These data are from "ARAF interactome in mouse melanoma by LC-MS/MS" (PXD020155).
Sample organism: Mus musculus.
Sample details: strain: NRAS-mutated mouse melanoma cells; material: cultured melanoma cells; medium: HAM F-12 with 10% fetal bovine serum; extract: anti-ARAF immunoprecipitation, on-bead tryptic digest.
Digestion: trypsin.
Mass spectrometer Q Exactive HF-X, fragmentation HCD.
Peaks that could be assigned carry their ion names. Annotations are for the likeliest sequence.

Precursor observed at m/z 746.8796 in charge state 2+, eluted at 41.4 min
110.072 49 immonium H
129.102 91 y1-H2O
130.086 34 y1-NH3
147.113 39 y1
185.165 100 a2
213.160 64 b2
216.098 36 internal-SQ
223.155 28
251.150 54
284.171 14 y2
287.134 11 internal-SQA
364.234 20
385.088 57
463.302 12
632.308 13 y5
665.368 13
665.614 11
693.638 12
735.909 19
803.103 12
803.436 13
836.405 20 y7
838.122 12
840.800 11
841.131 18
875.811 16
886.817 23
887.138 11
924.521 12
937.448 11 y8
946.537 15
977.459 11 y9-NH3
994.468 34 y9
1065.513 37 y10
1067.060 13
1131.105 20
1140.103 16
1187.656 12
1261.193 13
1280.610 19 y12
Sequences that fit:
1. LVSQAGTGFSFNHK [almost certain]
Mods: none; Chemical formula: C67H101N19O20; Mass error: -1.6 ppm; Bond coverage: 8 of 13; Neutral mass: 1491.745 Da; Stretches of unproven order: L1-V2, S3-Q4, G8-F9, S10-N12